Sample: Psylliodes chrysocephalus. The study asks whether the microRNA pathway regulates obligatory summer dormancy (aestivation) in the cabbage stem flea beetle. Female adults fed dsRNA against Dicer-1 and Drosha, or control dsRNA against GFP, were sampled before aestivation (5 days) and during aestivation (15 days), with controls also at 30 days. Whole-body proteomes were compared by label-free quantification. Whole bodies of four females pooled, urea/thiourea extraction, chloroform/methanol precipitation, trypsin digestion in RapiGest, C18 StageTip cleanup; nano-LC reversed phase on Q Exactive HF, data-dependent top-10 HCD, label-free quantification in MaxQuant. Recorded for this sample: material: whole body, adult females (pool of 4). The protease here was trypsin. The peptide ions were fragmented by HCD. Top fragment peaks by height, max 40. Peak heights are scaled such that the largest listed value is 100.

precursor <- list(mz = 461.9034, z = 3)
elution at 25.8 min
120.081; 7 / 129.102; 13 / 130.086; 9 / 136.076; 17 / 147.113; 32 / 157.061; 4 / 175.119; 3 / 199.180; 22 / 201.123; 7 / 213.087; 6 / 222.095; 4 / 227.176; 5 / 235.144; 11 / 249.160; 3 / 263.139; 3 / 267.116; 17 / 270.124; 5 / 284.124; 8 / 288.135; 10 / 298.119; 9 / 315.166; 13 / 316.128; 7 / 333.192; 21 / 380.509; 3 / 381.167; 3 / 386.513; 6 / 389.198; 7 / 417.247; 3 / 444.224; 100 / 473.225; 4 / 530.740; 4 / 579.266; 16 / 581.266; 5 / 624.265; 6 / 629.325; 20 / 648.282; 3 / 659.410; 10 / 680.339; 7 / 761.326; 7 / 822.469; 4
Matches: {"LLPDALHTDC(+57.02)TK": 0.99}
Elemental formula: C59H98N16O20S; Precursor mass error: +1.4 ppm; Bonds covered: 6 of 11; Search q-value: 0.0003; Protein: Uncharacterized protein (PSYICH_LOCUS5071, A0A9P0CP93); Position in protein: 64-75; Observed mass: 1382.688 Da; Order taken from the database: A5-L6, T8-T11
What each peak is:
120.081; 7 "n/a" / 129.102; 13 "y1-18" / 130.086; 9 "y1-17" / 136.076; 17 "n/a" / 147.113; 32 "y1" / 157.061; 4 "n/a" / 175.119; 3 "n/a" / 199.180; 22 "a2" / 201.123; 7 "n/a" / 213.087; 6 "n/a" / 222.095; 4 "n/a" / 227.176; 5 "b2" / 235.144; 11 "n/a" / 249.160; 3 "n/a" / 263.139; 3 "n/a" / 267.116; 17 "n/a" / 270.124; 5 "n/a" / 284.124; 8 "internal-PDA" / 288.135; 10 "n/a" / 298.119; 9 "n/a" / 315.166; 13 "n/a" / 316.128; 7 "n/a" / 333.192; 21 "n/a" / 380.509; 3 "n/a" / 381.167; 3 "y6(2+)" / 386.513; 6 "y10(3+)" / 389.198; 7 "n/a" / 417.247; 3 "n/a" / 444.224; 100 "n/a" / 473.225; 4 "y8(2+)" / 530.740; 4 "y9(2+)" / 579.266; 16 "y10(2+)" / 581.266; 5 "n/a" / 624.265; 6 "y5" / 629.325; 20 "n/a" / 648.282; 3 "n/a" / 659.410; 10 "n/a" / 680.339; 7 "n/a" / 761.326; 7 "y6" / 822.469; 4 "n/a"